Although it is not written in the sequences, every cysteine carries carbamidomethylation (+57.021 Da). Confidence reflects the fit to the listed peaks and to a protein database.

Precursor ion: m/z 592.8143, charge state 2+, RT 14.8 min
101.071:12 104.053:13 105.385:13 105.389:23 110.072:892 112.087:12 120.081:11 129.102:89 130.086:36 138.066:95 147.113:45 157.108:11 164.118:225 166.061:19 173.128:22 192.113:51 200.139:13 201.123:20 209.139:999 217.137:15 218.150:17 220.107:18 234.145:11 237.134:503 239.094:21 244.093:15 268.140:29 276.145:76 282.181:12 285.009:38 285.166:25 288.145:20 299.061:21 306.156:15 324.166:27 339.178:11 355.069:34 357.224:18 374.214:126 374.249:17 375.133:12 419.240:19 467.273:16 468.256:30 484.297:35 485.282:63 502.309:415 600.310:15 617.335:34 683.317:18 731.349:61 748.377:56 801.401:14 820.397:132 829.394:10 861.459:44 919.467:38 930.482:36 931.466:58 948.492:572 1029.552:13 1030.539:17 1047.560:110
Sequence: HVSLMDQRAK
Assignment confidence: 99%
Elemental formula: C49H85N17O15S | Calculated monoisotopic mass: 1183.6132 Da | Mass error: +0.7 ppm | Bonds covered: 9 of 9 | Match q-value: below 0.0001 | From protein: 1-phosphatidylinositol 4,5-bisphosphate phosphodiesterase beta-3 (Plcb3, P51432) | Residues: 866-875 | Taxon: Mus musculus | Precursor neutral mass: 1183.614 Da | Residues the ladder does not order: none
Peak labels:
101.071	Imm-Q
104.053	Imm-M
110.072	Imm-H
112.087	Imm-R-NH3
129.102	y1-H2O
130.086	y1-NH3
147.113	y1
200.139	y2-H2O
201.123	y2-NH3
209.139	a2
218.150	y2
237.134	b2
244.093	internal DQ
285.166	internal QR
306.156	b3-H2O
324.166	b3
357.224	y3-NH3
374.249	y3
375.133	internal MDQ
419.240	b4-H2O
484.297	y4-H2O
485.282	y4-NH3
502.309	y4
600.310	y5-NH3
617.335	y5
683.317	b6
731.349	y6-NH3
748.377	y6
861.459	y7
930.482	y8-H2O
931.466	y8-NH3
948.492	y8
1029.552	y9-H2O
1030.539	y9-NH3
1047.560	y9

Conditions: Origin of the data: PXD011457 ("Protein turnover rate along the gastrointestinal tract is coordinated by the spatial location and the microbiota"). The material is from Mus musculus. Sample conditions: fraction: SAX fraction pH 11. Proteolytic enzyme: trypsin. Fragmentation mode: HCD.